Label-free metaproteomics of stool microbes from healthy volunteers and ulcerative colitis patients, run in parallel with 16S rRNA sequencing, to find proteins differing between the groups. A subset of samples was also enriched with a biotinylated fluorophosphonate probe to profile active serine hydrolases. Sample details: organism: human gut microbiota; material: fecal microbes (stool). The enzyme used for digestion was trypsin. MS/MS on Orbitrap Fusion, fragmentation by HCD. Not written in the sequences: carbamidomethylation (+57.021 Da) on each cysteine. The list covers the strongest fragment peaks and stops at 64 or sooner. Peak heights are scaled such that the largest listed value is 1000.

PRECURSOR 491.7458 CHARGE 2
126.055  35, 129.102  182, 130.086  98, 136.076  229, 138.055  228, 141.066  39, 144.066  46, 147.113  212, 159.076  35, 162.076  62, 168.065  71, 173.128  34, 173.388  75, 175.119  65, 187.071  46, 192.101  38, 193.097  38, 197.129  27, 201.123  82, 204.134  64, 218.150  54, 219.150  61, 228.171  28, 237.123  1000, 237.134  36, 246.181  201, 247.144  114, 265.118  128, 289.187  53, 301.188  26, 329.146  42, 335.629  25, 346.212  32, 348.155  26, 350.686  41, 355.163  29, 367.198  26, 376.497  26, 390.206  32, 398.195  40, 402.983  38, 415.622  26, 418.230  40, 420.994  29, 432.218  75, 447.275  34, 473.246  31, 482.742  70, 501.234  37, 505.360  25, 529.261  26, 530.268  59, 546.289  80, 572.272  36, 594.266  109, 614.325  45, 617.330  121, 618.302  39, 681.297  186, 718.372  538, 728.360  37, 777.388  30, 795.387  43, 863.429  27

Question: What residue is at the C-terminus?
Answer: Lysine (K)

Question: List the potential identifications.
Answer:
1. TYTAQEAAK | 99%

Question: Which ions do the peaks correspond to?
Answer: y1 147.113 | y2 218.150 | y3 289.187 | y4 418.230 | y5 546.289 | y6 617.330 | y7 718.372 | b2 265.118 | y1-18 129.102 | y1-17 130.086 | y2-17 201.123 | y5-17 529.261 | y7-18^2+ 350.686 | y8-18 863.429 | y8-18^2+ 432.218 | b3-18 348.155 | a2 237.123 | prec-18^2+ 482.742 | internal AQE 329.146 | immonium Y 136.076

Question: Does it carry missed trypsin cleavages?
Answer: No.

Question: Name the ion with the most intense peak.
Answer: m/z 237.123, ion a2, the first 2 residues (TY), charge 1+, minus CO.